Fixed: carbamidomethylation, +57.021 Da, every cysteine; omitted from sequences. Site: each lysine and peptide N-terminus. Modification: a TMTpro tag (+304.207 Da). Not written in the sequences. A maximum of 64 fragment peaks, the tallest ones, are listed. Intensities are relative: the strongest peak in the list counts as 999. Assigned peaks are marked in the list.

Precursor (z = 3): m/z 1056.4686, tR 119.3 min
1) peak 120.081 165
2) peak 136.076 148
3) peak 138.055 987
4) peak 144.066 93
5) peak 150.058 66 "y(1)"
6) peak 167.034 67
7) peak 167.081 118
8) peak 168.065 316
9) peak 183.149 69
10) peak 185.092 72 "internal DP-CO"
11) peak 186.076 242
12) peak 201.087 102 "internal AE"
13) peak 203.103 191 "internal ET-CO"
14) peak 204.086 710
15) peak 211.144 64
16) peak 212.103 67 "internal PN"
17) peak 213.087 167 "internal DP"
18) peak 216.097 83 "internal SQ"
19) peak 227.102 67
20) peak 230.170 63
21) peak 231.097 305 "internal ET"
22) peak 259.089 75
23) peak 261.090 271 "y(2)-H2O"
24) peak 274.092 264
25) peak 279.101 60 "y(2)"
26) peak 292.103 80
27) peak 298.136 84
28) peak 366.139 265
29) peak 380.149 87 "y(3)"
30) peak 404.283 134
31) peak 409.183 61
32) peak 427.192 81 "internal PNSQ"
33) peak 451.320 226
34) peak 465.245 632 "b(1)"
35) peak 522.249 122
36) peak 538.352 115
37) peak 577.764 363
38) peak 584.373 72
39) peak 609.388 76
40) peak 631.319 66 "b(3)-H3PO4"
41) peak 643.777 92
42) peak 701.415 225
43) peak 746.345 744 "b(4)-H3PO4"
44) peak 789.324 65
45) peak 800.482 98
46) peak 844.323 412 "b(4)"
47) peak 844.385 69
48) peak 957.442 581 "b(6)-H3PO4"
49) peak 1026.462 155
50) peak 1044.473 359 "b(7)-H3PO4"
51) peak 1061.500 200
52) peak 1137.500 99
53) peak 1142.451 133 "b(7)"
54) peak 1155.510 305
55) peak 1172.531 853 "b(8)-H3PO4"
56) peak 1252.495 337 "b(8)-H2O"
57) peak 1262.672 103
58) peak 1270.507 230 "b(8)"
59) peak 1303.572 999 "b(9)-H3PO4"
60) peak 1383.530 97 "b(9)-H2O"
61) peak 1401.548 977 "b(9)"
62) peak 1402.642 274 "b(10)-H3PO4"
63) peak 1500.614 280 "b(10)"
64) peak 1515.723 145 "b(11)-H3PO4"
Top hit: CPS(ph)DPNSQMVLMTSGLGDSLLAETEM
Reliability: 90%
Chemical formula: C121[13C]7H213N30[15N]2O50PS4
Theoretical neutral mass: 3166.3904 Da
Precursor mass error: -2.0 ppm
Matched intensity: 57%
Backbone bonds with an ion: 9 of 25
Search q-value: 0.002
Species: Rattus norvegicus
Measured neutral mass: 3166.384 Da

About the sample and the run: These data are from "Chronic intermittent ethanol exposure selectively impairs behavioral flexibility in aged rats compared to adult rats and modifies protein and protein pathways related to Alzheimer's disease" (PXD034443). Sample organism: Rattus norvegicus. Conditions of this sample: material: hippocampus; time: young adult (8 weeks old at start); extract: phosphopeptide enrichment; tmt mix: ethanol gavage and water gavage rats; fraction: 3. The peptides come from proteins digested with trypsin. Instrument | Q Exactive HF.